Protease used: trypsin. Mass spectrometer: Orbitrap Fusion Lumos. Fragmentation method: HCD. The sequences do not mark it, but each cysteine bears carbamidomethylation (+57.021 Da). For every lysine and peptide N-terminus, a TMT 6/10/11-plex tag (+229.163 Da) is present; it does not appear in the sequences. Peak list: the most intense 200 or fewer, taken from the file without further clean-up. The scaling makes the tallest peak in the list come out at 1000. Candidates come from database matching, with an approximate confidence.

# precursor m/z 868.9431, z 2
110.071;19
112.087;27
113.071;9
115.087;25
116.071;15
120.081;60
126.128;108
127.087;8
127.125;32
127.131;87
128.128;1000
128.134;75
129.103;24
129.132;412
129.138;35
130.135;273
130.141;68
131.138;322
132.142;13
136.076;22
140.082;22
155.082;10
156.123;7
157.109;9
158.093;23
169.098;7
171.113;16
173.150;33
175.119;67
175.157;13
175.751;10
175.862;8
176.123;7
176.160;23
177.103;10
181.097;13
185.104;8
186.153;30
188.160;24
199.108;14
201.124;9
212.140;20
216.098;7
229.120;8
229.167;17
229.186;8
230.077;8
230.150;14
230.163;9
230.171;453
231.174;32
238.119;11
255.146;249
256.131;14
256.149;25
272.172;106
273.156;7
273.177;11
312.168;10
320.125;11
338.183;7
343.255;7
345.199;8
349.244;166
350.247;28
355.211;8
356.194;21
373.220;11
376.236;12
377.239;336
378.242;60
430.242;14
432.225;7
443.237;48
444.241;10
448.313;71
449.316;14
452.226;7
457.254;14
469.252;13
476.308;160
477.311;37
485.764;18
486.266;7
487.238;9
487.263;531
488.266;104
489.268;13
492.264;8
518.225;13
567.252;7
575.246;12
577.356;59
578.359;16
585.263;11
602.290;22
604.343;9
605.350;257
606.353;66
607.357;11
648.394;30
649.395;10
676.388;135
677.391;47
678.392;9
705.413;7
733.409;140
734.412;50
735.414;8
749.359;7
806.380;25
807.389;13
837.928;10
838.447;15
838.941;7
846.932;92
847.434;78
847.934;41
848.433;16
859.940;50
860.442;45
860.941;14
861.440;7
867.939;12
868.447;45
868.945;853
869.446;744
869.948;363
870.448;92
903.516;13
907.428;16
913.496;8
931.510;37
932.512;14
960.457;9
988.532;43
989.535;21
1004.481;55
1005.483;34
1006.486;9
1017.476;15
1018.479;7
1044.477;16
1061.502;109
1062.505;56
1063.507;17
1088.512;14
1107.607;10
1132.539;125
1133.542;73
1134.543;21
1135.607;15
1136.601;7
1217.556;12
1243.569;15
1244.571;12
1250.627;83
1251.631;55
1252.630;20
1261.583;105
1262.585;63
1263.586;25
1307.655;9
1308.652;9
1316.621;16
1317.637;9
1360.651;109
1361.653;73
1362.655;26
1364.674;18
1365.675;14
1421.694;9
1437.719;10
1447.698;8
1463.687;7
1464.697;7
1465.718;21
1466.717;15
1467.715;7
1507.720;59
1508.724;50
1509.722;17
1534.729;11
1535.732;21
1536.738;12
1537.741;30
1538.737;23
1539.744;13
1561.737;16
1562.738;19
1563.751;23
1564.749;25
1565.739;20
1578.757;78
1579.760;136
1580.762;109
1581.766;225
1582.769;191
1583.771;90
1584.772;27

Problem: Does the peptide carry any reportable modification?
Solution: No modification to report.

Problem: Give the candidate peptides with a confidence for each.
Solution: FVEAGPTGFDGGTPR
Conf.: 99%

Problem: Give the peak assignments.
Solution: 112.087 = imm R-NH3, 120.081 = imm F, 126.128 = reporter ion, 127.087 = int GP-CO, 127.125 = reporter ion, 127.131 = reporter ion, 128.128 = reporter ion, 128.134 = reporter ion, 129.132 = reporter ion, 129.138 = reporter ion, 130.135 = reporter ion, 130.141 = reporter ion, 131.138 = reporter ion, 132.142 = reporter ion M+1, 155.082 = int GP, 157.109 = y1-H2O, 158.093 = y1-NH3, 171.113 = int PT-CO, 175.119 = y1, 181.097 = int PT-H2O, 199.108 = int PT, 201.124 = int VE-CO, 216.098 = int GGT, 229.120 = int VE, 230.077 = int DGG, 230.171 = tag ion, 231.174 = tag ion M+1, 238.119 = int GPT-H2O, 255.146 = y2-NH3, 256.131 = int GPT, 256.149 = y2-NH3 M+1, 272.172 = y2, 273.177 = y2 M+1, 320.125 = int GFD, 349.244 = a1, 350.247 = a1 M+1, 355.211 = y3-H2O, 356.194 = y3-NH3, 373.220 = y3, 377.239 = b1, 378.242 = b1 M+1, 430.242 = y4, 448.313 = a2, 449.316 = a2 M+1, 469.252 = y5-H2O, 476.308 = b2, 477.311 = b2 M+1, 487.263 = y5, 488.266 = y5 M+1, 489.268 = y5 M+2, 518.225 = int PTGFD, 575.246 = int PTGFDG, 577.356 = a3, 578.359 = a3 M+1, 585.263 = y6-NH3, 602.290 = y6, 605.350 = b3, 606.353 = b3 M+1, 607.357 = b3 M+2, 648.394 = a4, 649.395 = a4 M+1, 676.388 = b4, 677.391 = b4 M+1, 678.392 = b4 M+2, 705.413 = a5, 733.409 = b5, 734.412 = b5 M+1, 735.414 = b5 M+2, 749.359 = y7, 806.380 = y8, 807.389 = y8 M+1, 859.940 = prec-H2O^2, 860.442 = prec-H2O^2 M+1, 860.941 = prec-H2O^2 M+2, 861.440 = prec-H2O^2 M+3, 868.945 = prec^2, 869.446 = prec^2 M+1, 869.948 = prec^2 M+2, 870.448 = prec^2 M+3, 903.516 = a7, 907.428 = y9, 913.496 = b7-H2O, 931.510 = b7, 932.512 = b7 M+1, 988.532 = b8, 989.535 = b8 M+1, 1004.481 = y10, 1005.483 = y10 M+1, 1006.486 = y10 M+2, 1044.477 = y11-NH3, 1061.502 = y11, 1062.505 = y11 M+1, 1063.507 = y11 M+2, 1107.607 = a9, 1132.539 = y12, 1133.542 = y12 M+1, 1134.543 = y12 M+2, 1135.607 = b9, 1136.601 = b9 M+1, 1243.569 = y13-H2O, 1244.571 = y13-H2O M+1, 1250.627 = b10, 1251.631 = b10 M+1, 1252.630 = b10 M+2, 1261.583 = y13, 1262.585 = y13 M+1, 1263.586 = y13 M+2, 1307.655 = b11, 1308.652 = b11 M+1, 1360.651 = y14, 1361.653 = y14 M+1, 1362.655 = y14 M+2, 1364.674 = b12, 1365.675 = b12 M+1, 1437.719 = a13, 1447.698 = b13-H2O, 1465.718 = b13, 1466.717 = b13 M+1, 1467.715 = b13 M+2